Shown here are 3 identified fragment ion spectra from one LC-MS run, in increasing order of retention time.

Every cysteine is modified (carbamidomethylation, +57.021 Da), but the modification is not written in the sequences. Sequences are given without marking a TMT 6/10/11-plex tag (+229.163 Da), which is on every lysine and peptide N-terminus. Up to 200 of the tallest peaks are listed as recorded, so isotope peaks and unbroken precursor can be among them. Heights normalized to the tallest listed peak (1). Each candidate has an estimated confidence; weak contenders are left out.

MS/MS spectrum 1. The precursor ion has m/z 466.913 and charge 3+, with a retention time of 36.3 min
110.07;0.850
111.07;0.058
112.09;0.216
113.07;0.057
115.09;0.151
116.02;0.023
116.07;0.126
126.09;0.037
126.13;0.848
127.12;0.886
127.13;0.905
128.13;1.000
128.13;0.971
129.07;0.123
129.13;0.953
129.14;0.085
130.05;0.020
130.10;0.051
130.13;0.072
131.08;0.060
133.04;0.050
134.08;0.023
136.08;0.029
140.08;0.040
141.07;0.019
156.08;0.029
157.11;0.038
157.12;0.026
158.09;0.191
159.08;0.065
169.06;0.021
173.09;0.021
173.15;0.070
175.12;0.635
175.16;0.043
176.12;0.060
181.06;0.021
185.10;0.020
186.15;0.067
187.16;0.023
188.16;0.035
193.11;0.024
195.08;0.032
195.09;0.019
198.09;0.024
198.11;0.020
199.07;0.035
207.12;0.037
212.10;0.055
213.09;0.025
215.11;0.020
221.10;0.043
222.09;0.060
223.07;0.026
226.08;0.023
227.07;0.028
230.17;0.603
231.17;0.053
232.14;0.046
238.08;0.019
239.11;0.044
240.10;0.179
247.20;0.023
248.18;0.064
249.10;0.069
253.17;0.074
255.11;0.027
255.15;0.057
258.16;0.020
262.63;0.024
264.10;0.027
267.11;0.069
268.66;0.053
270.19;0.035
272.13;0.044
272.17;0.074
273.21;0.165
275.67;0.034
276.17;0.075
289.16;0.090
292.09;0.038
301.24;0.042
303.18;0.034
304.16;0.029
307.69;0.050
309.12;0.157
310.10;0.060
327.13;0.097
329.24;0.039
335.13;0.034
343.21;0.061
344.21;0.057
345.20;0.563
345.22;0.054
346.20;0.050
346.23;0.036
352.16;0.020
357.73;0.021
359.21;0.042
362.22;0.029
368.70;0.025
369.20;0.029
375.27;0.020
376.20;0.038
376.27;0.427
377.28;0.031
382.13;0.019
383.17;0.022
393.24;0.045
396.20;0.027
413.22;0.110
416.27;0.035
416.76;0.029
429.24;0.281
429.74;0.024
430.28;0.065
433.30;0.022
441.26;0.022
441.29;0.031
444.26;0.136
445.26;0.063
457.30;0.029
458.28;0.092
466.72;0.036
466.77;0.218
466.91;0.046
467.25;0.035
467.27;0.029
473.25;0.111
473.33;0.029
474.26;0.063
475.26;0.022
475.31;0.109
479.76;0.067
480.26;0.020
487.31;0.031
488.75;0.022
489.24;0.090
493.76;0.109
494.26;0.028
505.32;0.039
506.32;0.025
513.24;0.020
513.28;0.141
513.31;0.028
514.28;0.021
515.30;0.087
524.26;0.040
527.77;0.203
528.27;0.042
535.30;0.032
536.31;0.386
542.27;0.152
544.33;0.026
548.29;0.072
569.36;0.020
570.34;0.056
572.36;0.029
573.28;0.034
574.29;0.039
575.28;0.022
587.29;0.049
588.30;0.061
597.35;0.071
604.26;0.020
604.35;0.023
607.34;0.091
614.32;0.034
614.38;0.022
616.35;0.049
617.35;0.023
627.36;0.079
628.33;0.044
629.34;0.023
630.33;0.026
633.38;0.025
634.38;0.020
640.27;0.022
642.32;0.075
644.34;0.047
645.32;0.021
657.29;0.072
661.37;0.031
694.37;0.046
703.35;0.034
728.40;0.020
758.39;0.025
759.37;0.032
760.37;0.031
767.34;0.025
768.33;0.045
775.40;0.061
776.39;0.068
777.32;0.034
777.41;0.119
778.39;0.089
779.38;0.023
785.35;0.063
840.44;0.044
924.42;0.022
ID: DLRQDEHTR [confident]
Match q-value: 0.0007
Stretches of unproven order: none
Matched peaks:
  110.07 Imm-H
  111.07 Imm-H iso1
  112.09 Imm-R-NH3
  126.13 tag reporter
  127.12 tag reporter
  127.13 tag reporter
  128.13 tag reporter
  128.13 tag reporter
  129.13 tag reporter
  129.14 tag reporter
  130.13 tag reporter
  157.11 y1-H2O
  158.09 y1-NH3
  175.12 y1
  176.12 y1 iso1
  198.11 y3-H2O++
  207.12 y3++
  230.17 whole tag
  231.17 whole tag iso1
  258.16 y2-H2O
  262.63 y4-H2O++
  276.17 y2
  307.69 b3++
  345.20 b1
  346.20 b1 iso1
  382.13 int. DEH
  396.20 y3-NH3
  413.22 y3
  429.24 b5++
  429.74 b5++ iso1
  430.28 a2
  458.28 b2
  466.91 precursor+++
  467.25 precursor+++ iso1
  493.76 b6++
  494.26 b6++ iso1
  513.28 int. LRQD
  514.28 int. LRQD iso1
  524.26 y4-H2O
  527.77 y8++
  528.27 y8++ iso1
  542.27 y4
  597.35 b3-NH3
  614.38 b3
  640.27 y5-NH3
  657.29 y5
  767.34 y6-H2O
  768.33 y6-NH3
  785.35 y6
  840.44 b5-NH3
  924.42 y7-NH3

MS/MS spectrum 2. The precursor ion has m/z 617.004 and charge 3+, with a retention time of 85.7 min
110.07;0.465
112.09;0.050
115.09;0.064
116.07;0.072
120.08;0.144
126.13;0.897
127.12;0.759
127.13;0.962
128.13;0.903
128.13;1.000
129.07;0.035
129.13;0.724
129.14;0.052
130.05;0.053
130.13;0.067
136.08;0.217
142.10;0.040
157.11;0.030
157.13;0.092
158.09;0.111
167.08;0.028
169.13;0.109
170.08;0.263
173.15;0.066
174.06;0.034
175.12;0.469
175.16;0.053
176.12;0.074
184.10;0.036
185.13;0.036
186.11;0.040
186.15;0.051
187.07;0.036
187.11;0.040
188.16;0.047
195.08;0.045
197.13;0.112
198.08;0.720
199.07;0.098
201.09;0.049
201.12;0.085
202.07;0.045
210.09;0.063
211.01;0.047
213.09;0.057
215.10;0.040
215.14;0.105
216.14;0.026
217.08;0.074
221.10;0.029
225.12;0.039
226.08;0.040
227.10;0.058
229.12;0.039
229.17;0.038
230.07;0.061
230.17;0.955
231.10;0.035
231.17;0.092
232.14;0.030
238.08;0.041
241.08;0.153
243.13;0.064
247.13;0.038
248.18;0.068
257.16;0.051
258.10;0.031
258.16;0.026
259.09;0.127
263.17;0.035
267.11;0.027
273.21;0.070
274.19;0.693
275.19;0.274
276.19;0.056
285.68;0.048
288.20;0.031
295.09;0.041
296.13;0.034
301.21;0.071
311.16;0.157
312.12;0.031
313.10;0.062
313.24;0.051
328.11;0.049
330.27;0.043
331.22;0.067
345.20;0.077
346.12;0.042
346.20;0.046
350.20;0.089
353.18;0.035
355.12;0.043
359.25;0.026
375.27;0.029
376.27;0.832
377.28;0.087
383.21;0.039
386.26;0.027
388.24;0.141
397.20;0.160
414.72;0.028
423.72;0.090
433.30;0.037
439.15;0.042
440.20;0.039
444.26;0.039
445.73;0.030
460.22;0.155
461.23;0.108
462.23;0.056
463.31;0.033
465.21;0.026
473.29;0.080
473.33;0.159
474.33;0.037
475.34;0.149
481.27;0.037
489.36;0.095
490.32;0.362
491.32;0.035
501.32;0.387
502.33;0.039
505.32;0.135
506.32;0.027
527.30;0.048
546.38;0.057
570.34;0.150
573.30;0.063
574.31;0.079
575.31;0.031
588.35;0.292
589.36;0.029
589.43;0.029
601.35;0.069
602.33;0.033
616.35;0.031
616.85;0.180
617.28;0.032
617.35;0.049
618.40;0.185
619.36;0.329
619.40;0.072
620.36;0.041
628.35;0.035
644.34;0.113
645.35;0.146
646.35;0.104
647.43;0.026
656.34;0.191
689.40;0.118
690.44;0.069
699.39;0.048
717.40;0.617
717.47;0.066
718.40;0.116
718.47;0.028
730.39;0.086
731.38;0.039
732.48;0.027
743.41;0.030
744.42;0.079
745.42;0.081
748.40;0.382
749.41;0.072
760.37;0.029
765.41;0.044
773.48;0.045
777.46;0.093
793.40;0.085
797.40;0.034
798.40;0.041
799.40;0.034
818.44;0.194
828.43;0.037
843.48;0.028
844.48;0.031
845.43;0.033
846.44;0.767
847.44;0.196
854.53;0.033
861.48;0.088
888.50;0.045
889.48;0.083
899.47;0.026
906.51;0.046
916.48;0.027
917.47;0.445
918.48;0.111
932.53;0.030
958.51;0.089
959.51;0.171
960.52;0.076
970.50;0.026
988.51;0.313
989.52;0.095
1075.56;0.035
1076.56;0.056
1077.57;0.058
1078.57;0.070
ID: TGISEEAAIEENK [confident]
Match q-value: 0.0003
Stretches of unproven order: none
Matched peaks:
  126.13 tag reporter
  127.12 tag reporter
  127.13 tag reporter
  128.13 tag reporter
  128.13 tag reporter
  129.13 tag reporter
  129.14 tag reporter
  130.13 tag reporter
  230.17 whole tag
  231.17 whole tag iso1
  328.11 int. SEE-H2O
  331.22 b1
  346.12 int. SEE
  359.25 y1-NH3
  376.27 y1
  377.28 y1 iso1
  388.24 b2
  473.29 y2-NH3
  473.33 a3
  474.33 a3 iso1
  490.32 y2
  491.32 y2 iso1
  501.32 b3
  502.33 b3 iso1
  570.34 b4-H2O
  588.35 b4
  589.36 b4 iso1
  601.35 y3-H2O
  602.33 y3-NH3
  619.36 y3
  620.36 y3 iso1
  689.40 a5
  699.39 b5-H2O
  717.40 b5
  718.40 b5 iso1
  730.39 y4-H2O
  731.38 y11++
  748.40 y4
  749.41 y4 iso1
  818.44 a6
  828.43 b6-H2O
  843.48 y5-H2O
  844.48 y5-H2O iso1
  846.44 b6
  847.44 b6 iso1
  861.48 y5
  889.48 a7
  899.47 b7-H2O
  917.47 b7
  918.48 b7 iso1
  932.53 y6
  960.52 a8
  970.50 b8-H2O
  988.51 b8
  989.52 b8 iso1

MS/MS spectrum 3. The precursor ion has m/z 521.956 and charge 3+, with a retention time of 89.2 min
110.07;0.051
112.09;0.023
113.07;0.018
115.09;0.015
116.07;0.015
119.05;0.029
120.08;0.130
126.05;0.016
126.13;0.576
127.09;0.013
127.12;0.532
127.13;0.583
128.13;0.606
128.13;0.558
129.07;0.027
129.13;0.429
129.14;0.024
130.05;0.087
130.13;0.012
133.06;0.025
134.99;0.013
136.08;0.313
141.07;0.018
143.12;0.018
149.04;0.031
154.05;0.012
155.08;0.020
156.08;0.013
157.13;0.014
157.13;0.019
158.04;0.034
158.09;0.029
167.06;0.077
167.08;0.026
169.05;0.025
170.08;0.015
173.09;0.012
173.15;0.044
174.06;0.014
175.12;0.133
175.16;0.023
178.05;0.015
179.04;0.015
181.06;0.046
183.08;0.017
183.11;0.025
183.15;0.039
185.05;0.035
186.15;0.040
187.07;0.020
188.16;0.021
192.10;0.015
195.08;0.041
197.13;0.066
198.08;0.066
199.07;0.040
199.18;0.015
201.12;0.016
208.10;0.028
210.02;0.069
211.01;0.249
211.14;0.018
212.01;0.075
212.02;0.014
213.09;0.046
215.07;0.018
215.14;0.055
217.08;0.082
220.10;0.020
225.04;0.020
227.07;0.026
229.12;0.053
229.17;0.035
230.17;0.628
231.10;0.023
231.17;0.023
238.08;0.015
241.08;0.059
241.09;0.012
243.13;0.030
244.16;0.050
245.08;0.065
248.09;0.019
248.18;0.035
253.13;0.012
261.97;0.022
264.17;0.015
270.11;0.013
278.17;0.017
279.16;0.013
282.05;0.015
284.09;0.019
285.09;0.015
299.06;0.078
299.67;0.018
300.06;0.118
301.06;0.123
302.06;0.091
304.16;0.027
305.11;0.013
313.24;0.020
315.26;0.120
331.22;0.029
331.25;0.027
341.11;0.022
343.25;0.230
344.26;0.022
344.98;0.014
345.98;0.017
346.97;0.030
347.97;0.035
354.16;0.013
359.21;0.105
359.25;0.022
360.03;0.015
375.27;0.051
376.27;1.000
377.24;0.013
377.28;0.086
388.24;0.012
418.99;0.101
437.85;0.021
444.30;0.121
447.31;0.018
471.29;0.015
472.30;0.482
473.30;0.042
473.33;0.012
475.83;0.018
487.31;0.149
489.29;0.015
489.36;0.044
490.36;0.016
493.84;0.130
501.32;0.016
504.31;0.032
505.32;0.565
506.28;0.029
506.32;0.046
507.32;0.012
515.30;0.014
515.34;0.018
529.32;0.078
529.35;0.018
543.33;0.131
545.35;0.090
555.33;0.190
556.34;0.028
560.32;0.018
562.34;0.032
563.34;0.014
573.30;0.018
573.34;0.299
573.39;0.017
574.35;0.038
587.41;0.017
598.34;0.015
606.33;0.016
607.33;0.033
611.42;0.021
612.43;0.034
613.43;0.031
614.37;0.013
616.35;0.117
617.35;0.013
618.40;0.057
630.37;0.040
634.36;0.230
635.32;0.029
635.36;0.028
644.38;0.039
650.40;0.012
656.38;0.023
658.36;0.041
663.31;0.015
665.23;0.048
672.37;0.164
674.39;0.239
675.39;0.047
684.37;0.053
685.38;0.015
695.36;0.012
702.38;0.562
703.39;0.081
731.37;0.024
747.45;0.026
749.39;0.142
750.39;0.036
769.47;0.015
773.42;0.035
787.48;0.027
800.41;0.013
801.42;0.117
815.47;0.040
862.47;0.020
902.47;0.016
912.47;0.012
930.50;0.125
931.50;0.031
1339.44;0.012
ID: LETELDEEK [confident]
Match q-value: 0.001
Stretches of unproven order: none
Matched peaks:
  126.13 tag reporter
  127.12 tag reporter
  127.13 tag reporter
  128.13 tag reporter
  128.13 tag reporter
  129.13 tag reporter
  129.14 tag reporter
  130.13 tag reporter
  201.12 int. LD-CO
  213.09 int. ET-H2O
  215.14 int. EL-CO
  217.08 int. DE-CO
  227.07 int. DE-H2O
  229.12 int. LD
  230.17 whole tag
  231.10 int. ET
  231.17 whole tag iso1
  243.13 int. EL
  244.16 y2-H2O++
  245.08 int. DE
  315.26 a1
  343.25 b1
  344.26 b1 iso1
  359.25 y1-NH3
  376.27 y1
  377.28 y1 iso1
  444.30 a2
  472.30 b2
  473.30 b2 iso1
  487.31 y2-H2O
  505.32 y2
  506.32 y2 iso1
  545.35 a3
  555.33 b3-H2O
  556.34 b3-H2O iso1
  573.34 b3
  574.35 b3 iso1
  616.35 y3-H2O
  617.35 y3-H2O iso1
  634.36 y3
  635.36 y3 iso1
  674.39 a4
  675.39 a4 iso1
  684.37 b4-H2O
  685.38 b4-H2O iso1
  702.38 b4
  703.39 b4 iso1
  731.37 y4-H2O
  749.39 y4
  750.39 y4 iso1
  787.48 a5
  815.47 b5
  862.47 y5
  930.50 b6
  931.50 b6 iso1

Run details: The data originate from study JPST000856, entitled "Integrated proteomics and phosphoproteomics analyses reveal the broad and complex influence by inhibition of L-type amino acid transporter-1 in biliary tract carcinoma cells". The analysed material came from Homo sapiens. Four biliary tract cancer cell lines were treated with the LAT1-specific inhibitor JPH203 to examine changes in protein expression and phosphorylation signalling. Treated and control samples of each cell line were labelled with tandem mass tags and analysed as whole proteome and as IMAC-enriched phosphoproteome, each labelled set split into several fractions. Recorded for this sample: strain: HuCCT1; material: biliary tract cancer cells; extract: whole proteome. Proteins were cut into peptides with trypsin. Measurements were performed with Q Exactive as the instrument.